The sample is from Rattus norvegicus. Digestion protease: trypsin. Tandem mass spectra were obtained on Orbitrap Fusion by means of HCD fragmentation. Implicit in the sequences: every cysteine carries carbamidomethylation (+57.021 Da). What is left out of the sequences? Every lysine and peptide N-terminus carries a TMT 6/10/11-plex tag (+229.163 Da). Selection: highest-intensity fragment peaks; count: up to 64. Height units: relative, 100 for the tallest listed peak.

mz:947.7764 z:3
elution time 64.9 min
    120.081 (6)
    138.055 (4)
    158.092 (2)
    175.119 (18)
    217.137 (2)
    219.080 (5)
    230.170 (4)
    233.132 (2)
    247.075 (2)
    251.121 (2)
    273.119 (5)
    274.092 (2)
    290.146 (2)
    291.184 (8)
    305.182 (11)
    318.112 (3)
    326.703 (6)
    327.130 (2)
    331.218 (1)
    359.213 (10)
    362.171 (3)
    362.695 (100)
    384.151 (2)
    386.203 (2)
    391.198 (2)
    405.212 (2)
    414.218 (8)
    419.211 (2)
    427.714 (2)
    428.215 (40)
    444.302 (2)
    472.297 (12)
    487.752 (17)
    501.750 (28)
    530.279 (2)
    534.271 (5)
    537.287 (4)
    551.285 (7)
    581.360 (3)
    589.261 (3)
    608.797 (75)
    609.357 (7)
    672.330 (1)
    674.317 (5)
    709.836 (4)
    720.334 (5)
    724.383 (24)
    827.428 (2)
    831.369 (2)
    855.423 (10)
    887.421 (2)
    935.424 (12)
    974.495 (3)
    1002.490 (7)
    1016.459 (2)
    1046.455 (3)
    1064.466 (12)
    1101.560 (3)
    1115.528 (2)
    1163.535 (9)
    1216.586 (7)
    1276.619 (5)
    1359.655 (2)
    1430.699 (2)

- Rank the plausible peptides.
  {"ELHDMFVDMAM(+15.99)LVESQGEMIDR": "99%"}

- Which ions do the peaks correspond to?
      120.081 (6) immonium F
    138.055 (4) unassigned
    158.092 (2) y(1)-NH3
    175.119 (18) y(1)
    217.137 (2) unassigned
    219.080 (5) internal-AM(+15.99)
    230.170 (4) cleaved tag
    233.132 (2) unassigned
    247.075 (2) internal-DM
    251.121 (2) unassigned
    273.119 (5) y(2)-NH3
    274.092 (2) unassigned
    290.146 (2) y(2)
    291.184 (8) unassigned
    305.182 (11) b(3)++
    318.112 (3) internal-DMA
    326.703 (6) unassigned
    327.130 (2) unassigned
    331.218 (1) a(1)
    359.213 (10) b(1)
    362.171 (3) internal-FVD
    362.695 (100) b(4)++
    384.151 (2) unassigned
    386.203 (2) y(3)-NH3
    391.198 (2) unassigned
    405.212 (2) unassigned
    414.218 (8) unassigned
    419.211 (2) b(5)-H2O++
    427.714 (2) unassigned
    428.215 (40) b(5)++
    444.302 (2) a(2)
    472.297 (12) b(2)
    487.752 (17) unassigned
    501.750 (28) b(6)++
    530.279 (2) unassigned
    534.271 (5) y(4)
    537.287 (4) unassigned
    551.285 (7) b(7)++
    581.360 (3) a(3)
    589.261 (3) unassigned
    608.797 (75) b(8)++
    609.357 (7) b(3)
    672.330 (1) unassigned
    674.317 (5) b(9)++
    709.836 (4) b(10)++
    720.334 (5) y(6)
    724.383 (24) b(4)
    827.428 (2) a(5)
    831.369 (2) y(7)-NH3
    855.423 (10) b(5)
    887.421 (2) unassigned
    935.424 (12) y(8)
    974.495 (3) a(6)
    1002.490 (7) b(6)
    1016.459 (2) unassigned
    1046.455 (3) y(9)-H2O
    1064.466 (12) y(9)
    1101.560 (3) b(7)
    1115.528 (2) unassigned
    1163.535 (9) y(10)
    1216.586 (7) b(8)
    1276.619 (5) y(11)
    1359.655 (2) y(12)-CH4SO
    1430.699 (2) y(13)-CH4SO

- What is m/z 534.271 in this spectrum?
  m/z 534.271, ion y(4), the last 4 residues (MIDR), charge 1+.

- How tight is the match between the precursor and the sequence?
  We calculate m/z 947.7758, so the error is +0.6 ppm.